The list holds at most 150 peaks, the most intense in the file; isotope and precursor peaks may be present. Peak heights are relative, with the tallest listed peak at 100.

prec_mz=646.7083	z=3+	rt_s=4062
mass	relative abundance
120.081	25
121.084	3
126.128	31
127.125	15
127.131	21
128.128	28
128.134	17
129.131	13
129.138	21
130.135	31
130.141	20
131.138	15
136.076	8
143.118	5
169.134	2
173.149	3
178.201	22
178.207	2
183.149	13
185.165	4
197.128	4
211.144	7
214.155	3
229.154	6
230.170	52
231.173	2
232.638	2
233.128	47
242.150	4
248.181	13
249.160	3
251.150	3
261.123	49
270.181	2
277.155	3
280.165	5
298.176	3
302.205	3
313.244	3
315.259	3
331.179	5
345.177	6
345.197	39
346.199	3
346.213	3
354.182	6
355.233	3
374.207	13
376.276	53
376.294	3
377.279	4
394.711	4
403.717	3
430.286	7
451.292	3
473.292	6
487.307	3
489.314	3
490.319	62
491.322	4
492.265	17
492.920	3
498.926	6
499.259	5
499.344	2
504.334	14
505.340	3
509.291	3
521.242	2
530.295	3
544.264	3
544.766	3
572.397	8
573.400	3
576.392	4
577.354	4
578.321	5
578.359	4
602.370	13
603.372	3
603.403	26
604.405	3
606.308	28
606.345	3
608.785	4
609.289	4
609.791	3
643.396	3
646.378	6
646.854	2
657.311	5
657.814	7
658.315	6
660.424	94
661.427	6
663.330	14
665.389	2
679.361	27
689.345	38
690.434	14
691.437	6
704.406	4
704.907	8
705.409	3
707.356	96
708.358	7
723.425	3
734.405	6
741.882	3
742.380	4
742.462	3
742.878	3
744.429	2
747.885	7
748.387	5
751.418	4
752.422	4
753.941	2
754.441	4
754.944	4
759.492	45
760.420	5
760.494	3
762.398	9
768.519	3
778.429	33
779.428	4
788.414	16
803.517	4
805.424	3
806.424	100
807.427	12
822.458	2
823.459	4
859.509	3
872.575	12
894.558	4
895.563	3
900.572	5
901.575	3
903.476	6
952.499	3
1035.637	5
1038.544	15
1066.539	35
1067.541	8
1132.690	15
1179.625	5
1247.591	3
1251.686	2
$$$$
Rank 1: [TMT6plex]-N[Deamidated]FNTVPYIVGINK[TMT6plex] - confident
Molecular formula: C85[13C]8H146N18[15N]2O24 | Theoretical neutral mass: 1937.1028 Da | Precursor error: +0.1 ppm | Share of listed intensity explained: 75% | Bonds covered: 12 of 12 | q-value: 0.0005 | Precursor neutral mass: 1937.103 Da | Order not fixed by the main ion series: none
What each peak is: 120.08 [immonium F]; 121.08 [immonium F 13C]; 126.13 [reporter]; 127.13 [reporter]; 127.13 [reporter]; 128.13 [reporter]; 128.13 [reporter]; 129.13 [reporter]; 129.14 [reporter]; 130.14 [reporter]; 130.14 [reporter]; 131.14 [reporter]; 136.08 [immonium Y]; 169.13 [int VP-CO]; 197.13 [int VP]; 230.17 [tag ion]; 231.17 [tag ion 13C]; 233.13 [int PY-CO]; 249.16 [int YI-CO]; 261.12 [int PY]; 270.18 [int IVG]; 277.16 [int YI]; 280.17 [int TVP-H2O]; 298.18 [int TVP]; 302.21 [y3(2+)]; 345.20 [b1]; 346.20 [b1 13C]; 374.21 [int PYI]; 376.28 [y1]; 377.28 [y1 13C]; 473.29 [y2-NH3]; 490.32 [y2]; 491.32 [y2 13C]; 492.27 [b2]; 530.30 [int PYIVG]; 603.40 [y3]; 604.41 [y3 13C]; 606.31 [b3]; 643.40 [y4-NH3]; 660.42 [y4]; 661.43 [y4 13C]; 679.36 [a4]; 689.35 [b4-H2O]; 707.36 [b4]; 708.36 [b4 13C]; 742.46 [y5-NH3]; 759.49 [y5]; 760.49 [y5 13C]; 778.43 [a5]; 779.43 [a5 13C]; 788.41 [b5-H2O]; 806.42 [b5]; 807.43 [b5 13C]; 872.58 [y6]; 903.48 [b6]; 1035.64 [y7]; 1038.54 [a7]; 1066.54 [b7]; 1067.54 [b7 13C]; 1132.69 [y8]; 1179.63 [b8]

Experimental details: The sample under study is from Mus musculus. The sample: run type: fraction series; material: liver; genotype: Hlcs floxed; time: 24 h fasted; tmt mix: eGFP-injected control and iCre-injected Hlcs liver knockout; fraction: 11. The peptides result from digestion with trypsin. The instrument was Orbitrap Fusion Lumos, and the fragmentation method was HCD.